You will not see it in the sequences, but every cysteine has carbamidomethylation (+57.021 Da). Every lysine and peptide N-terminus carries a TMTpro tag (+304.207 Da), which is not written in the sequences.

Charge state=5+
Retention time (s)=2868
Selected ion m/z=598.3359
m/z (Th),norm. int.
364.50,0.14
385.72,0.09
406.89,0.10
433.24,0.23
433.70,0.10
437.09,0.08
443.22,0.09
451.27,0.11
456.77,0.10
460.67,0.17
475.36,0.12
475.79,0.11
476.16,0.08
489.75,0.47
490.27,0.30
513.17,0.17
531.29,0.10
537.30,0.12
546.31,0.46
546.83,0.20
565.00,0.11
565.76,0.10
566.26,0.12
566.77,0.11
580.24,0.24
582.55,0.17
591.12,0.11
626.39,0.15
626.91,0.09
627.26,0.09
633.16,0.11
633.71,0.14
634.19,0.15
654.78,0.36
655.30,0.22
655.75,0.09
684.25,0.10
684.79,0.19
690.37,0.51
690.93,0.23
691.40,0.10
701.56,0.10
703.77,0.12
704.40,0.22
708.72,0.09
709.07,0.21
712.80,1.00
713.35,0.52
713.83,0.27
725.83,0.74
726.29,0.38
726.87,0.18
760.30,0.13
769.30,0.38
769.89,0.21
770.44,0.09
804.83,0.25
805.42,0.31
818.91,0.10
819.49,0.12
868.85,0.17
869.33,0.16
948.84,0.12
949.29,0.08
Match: KQLLCGAAIGTHEDDKYR (prob. 99%)
Modified residues: only the fixed ones
Chemical formula: C112[13C]21H218N30[15N]6O38S
Matched intensity: 35%
Backbone bonds with an ion: 7 of 17
Protein match: Inosine-5'-monophosphate dehydrogenase 2 (IMPDH2, P12268)
Taxon: Homo sapiens
Order not fixed by the main ion series: K1-L3, G10-R18
Identified fragments: y_9²⁺ (712.80), y_10²⁺ (769.30), y_11²⁺ (805.42), y_13²⁺ (868.85), y_14²⁺ (949.29), b_3²⁺ (489.75), b_4²⁺ (546.31), b_6²⁺ (654.78), b_7²⁺ (690.37), b_8²⁺ (725.83)

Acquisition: The analysed material came from Homo sapiens. Conditions of this sample: strain: Ramos; material: cells; extract: streptavidin enrichment of probe-labelled proteins (protein-directed ABPP); method: TMT multiplex, MS3, Orbitrap; multiplexed conditions: DMSO or competitors FWG-1A, FWG-1B, FWG-2A, FWG-2B (50 µM, 3 h) followed by alkyne probes FWG-3A, FWG-3B, FWG-4A, FWG-4B (10 µM, 1 h); fraction: 10. The peptides result from digestion with trypsin. The technique used to fragment the peptides was CID. Fragment m/z values are accurate only to about 0.5.